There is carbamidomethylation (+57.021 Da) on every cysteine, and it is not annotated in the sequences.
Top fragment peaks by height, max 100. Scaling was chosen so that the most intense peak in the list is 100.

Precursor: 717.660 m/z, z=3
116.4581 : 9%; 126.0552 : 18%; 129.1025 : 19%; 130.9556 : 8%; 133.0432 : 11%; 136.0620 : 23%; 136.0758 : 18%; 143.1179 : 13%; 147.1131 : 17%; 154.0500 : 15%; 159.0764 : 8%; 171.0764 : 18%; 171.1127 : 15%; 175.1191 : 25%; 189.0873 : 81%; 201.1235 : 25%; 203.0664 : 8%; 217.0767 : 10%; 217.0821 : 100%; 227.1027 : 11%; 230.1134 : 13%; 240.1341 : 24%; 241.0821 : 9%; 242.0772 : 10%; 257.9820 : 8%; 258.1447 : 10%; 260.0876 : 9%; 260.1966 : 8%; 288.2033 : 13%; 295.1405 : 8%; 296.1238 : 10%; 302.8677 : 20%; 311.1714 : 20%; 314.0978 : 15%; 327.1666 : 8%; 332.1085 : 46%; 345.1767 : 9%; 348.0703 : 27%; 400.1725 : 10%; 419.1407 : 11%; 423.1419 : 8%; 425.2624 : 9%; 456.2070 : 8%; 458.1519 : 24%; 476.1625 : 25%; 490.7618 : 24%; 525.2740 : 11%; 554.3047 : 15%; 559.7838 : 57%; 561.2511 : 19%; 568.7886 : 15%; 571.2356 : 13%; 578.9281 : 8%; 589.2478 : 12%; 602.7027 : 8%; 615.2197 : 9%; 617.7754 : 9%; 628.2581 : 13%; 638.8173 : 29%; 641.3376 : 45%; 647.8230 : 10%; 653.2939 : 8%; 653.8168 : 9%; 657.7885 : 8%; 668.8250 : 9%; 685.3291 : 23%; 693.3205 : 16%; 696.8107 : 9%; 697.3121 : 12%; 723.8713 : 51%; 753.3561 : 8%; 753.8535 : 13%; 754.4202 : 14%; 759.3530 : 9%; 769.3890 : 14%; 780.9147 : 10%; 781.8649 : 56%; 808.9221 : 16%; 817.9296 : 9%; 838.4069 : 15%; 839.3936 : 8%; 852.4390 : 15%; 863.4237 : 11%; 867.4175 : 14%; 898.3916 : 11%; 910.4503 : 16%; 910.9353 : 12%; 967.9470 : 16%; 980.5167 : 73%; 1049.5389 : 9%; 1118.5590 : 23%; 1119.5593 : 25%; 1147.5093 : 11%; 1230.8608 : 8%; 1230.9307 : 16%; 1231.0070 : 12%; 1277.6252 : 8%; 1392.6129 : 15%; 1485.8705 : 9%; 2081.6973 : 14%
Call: SEDSGIGLSASS(ph)PELSEHLR, very strong
Molecular formula: C85H140N25O38P; Theoretical neutral mass: 2149.9529 Da; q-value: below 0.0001; Measured neutral mass: 2149.958 Da; Order not shown by the fragments: S1-E2, P13-E14
Fragment assignments: 175.1191 is y1 | 288.2033 is y2 | 425.2624 is y3 | 554.3047 is y4 | 641.3376 is y5 | 754.4202 is y6 | 980.5167 is y8 | 490.7618 is y8 2+ | 1147.5093 is y9 | 617.7754 is y10 2+ | 653.2939 is y11 2+ | 1392.6129 is y12 | 696.8107 is y12 2+ | 753.3561 is y13 2+ | 781.8649 is y14 2+ | 838.4069 is y15 2+ | 967.9470 is y18 2+ | 217.0821 is b2 | 332.1085 is b3 | 419.1407 is b4 | 476.1625 is b5 | 589.2478 is b6 | 759.3530 is b8 | 1049.5389 is y9-H3PO4 | 525.2740 is y9-H3PO4 2+ | 568.7886 is y10-H3PO4 2+ | 647.8230 is y12-H3PO4 2+ | 817.9296 is y16-H3PO4 2+ | 314.0978 is b3-H2O | 458.1519 is b5-H2O | 571.2356 is b6-H2O | 628.2581 is b7-H2O | 189.0873 is a2 | 561.2511 is a6 | 143.1179 is int. GI-CO | 159.0764 is int. SA | 171.1127 is int. GI | 201.1235 is int. LS | 203.0664 is int. DS | 227.1027 is int. PE | 240.1341 is int. SGI-H2O | 242.0772 is int. DSG-H2O | 258.1447 is int. SGI | 260.0876 is int. DSG | 693.3205 is int. PELSEH | 697.3121 is y12 2+ 13C | 753.8535 is y13 2+ 13C

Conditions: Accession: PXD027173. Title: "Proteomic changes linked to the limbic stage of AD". The biological source of the sample is Homo sapiens. Recorded for this sample: material: brain tissue, entorhinal cortex; clinical group: Alzheimer's disease (Braak stage III-IV); extract: Fe(III)-IMAC phosphopeptide enrichment. Proteins were subjected to digestion with trypsin. Mass spectrometer Q Exactive HF, fragmentation HCD.